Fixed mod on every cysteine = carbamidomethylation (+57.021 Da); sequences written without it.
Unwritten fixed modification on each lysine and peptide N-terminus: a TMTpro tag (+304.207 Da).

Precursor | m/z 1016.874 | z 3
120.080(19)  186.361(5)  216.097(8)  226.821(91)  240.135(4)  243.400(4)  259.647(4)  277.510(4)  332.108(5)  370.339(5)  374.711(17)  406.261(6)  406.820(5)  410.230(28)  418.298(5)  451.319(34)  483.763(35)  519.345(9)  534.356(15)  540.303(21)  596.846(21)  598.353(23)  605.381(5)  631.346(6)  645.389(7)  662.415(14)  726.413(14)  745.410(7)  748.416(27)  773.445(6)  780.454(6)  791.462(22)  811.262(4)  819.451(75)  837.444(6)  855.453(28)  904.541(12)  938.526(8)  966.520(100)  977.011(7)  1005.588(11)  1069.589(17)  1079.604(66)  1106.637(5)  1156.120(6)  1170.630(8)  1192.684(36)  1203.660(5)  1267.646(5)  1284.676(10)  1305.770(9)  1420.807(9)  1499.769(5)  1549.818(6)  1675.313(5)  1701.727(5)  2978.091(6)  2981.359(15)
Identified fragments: imm(F) = 120.080; internal SQ = 216.097; internal DES = 332.108; b_1 = 406.261; y_1 = 451.319; b_2 = 519.345; y_2-CH4SO = 534.356; y_2 = 598.353; y_3-CH4SO = 662.415; y_3 = 726.413; b_4 = 748.416; a_5 = 791.462; b_5 = 819.451; y_4-H2O = 837.444; y_4 = 855.453; y_5-CH4SO = 904.541; a_6 = 938.526; b_6 = 966.520; y_6-CH4SO = 1005.588; y_6 = 1069.589; b_7 = 1079.604; y_7-CH4SO = 1106.637; y_7 = 1170.630; b_8 = 1192.684; y_8-NH3 = 1267.646; y_8 = 1284.676; b_9 = 1305.770; b_10 = 1420.807; y_10 = 1499.769
Sequence: TLNDAFIILDESQNTTIEQM(ox)K 0.99
PTMs: oxidation on M20 | Formula: C120[13C]14H220N28[15N]4O45S | Theoretical neutral mass: 3047.5982 Da | Bonds covered: 17 of 20 | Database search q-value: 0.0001 | Neutral mass: 3047.600 Da | Order not shown by the fragments: N3-D4, S12-Q13, T16-I17

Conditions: Digestion: trypsin. Note that the instrument was Orbitrap Fusion Lumos.